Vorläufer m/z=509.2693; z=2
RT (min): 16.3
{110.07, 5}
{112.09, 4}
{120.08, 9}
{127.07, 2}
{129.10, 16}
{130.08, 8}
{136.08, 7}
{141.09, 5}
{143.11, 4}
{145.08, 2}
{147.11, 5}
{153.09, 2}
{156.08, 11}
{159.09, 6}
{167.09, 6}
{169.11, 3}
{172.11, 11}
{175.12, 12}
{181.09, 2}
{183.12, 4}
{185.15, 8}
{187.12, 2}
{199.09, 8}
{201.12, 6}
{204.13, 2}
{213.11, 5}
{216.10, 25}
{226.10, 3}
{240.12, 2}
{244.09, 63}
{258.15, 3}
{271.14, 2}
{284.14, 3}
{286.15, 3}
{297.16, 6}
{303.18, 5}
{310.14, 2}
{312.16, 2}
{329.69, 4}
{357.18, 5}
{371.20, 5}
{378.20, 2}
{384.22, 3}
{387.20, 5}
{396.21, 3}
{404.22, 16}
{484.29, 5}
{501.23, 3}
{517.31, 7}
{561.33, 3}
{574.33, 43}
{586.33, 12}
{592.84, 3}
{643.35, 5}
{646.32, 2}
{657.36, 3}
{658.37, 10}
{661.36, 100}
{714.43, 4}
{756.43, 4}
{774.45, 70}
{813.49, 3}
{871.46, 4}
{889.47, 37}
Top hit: [+57.0215]-ADLSGITGAR, high
Formula: C41H72N14O16; Calculated monoisotopic mass: 1016.5251 Da; Precursor mass error: -1.0 ppm; Matched intensity: 65%; Backbone bonds with an ion: 8 of 9; From protein: Alpha-1-antichymotrypsin (SERPINA3, P01011); Precursor neutral mass: 1016.524 Da
Annotated peaks: 175.12 (y1 +R); 303.18 (y3 +GA); 404.22 (y4 +T); 517.31 (y5 +I); 574.33 (y6 +G); 661.36 (y7 +S); 774.45 (y8 +L); 889.47 (y9 +D); 244.09 (b2 +[+57.0215]-AD); 357.18 (b3 +L); 501.23 (b5 +SG); 286.15 (y3-NH3); 387.20 (y4-NH3); 643.35 (y7-H2O); 756.43 (y8-H2O); 871.46 (y9-H2O); 216.10 (a2); 258.15 (internal LSG)

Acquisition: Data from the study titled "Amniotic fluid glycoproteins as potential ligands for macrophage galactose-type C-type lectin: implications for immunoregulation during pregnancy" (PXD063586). The sample analysed here came from Homo sapiens. The study tests whether human amniotic fluid glycoproteins bind the macrophage galactose-type C-type lectin (MGL, CLEC10A), a possible immunoregulatory route during pregnancy. Amniotic fluid proteins were isolated by MGL pull-down and by the GalNAc-binding lectins WFL and VVL, and identified by LC-MS/MS. MGL-isolated proteins were also separated by gel into fractions. Sample conditions: material: amniotic fluid. The digesting enzyme was trypsin. Recorded on Orbitrap Exploris 480.